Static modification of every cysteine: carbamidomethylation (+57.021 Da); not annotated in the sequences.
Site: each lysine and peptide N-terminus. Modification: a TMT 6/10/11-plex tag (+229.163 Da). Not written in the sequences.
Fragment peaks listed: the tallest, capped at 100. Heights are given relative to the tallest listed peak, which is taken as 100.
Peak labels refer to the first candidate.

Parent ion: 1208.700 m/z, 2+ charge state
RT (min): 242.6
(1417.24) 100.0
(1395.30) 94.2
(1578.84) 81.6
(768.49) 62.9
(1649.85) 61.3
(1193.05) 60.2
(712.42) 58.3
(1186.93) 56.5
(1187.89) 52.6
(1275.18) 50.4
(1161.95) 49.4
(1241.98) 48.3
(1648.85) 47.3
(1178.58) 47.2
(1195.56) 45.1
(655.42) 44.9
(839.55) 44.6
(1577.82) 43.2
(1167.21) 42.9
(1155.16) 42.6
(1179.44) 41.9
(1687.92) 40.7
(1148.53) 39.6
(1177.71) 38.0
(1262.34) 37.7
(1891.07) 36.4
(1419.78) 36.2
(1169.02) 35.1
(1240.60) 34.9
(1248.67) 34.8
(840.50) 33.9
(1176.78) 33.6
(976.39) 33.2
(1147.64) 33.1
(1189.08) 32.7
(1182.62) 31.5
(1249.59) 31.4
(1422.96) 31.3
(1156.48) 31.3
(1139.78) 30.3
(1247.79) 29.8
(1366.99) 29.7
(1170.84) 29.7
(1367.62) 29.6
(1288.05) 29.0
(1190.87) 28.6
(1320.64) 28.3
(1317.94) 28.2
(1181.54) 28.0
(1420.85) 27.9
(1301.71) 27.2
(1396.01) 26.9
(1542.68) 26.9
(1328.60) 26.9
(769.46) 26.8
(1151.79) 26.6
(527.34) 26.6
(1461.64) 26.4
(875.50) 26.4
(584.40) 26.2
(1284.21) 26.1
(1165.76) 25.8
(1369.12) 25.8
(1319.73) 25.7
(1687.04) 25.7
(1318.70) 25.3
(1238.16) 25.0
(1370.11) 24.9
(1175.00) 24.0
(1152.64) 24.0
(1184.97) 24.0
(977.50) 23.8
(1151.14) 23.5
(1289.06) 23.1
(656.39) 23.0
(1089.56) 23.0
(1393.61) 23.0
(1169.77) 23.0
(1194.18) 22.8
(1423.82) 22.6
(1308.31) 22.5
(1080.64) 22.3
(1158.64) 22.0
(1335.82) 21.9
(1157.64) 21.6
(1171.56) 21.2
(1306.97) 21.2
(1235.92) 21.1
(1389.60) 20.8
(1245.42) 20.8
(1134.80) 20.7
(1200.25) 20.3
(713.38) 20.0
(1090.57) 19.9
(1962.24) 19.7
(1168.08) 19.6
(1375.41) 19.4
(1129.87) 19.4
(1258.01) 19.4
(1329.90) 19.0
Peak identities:
712.42  y6
875.50  y7
976.39  y8
1089.56  y9
1176.78  y10
1247.79  y11
1318.70  y12
1419.78  y13
1577.82  y15
1648.85  y16
527.34  b3
584.40  b4
655.42  b5
768.49  b6
839.55  b7
1169.77  b11
1240.60  b12
1158.64  y10-H2O
1301.71  y12-NH3
1080.64  b10-H2O
1687.04  b16-H2O
656.39  b5 isotope
713.38  y6 isotope
769.46  b6 isotope
977.50  y8 isotope
1090.57  y9 isotope
1319.73  y12 isotope
1420.85  y13 isotope
Shortlist: {"LLAGALAGTTAASLTYPLDLVR": "high"}
Modified residues: only the fixed ones
Elemental formula: C107[13C]4H187N26[15N]O32
Matched intensity: 27%
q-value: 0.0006
Protein's organism: Rattus norvegicus

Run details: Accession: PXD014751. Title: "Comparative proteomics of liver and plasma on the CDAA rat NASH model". The biological source of the sample is Rattus norvegicus. Liver homogenised, or plasma depleted of six abundant proteins; SDS denaturation, TCEP/iodoacetamide, acetone precipitation, trypsin/LysC digest, TMT labelling, high-pH reversed-phase fractionation into 8 fractions; nanoLC C18 75 cm, Orbitrap Fusion Lumos SPS-MS3. The sample: strain: Han Wistar (RjHan:WI); time: 12 weeks on diet; diet: CDAA and CSAA animals mixed in one TMT plex. Proteins were proteolysed with trypsin. Acquisition details: instrument Orbitrap Fusion Lumos, fragmentation CID. Low-resolution MS/MS; allow 0.5 m/z on fragment masses.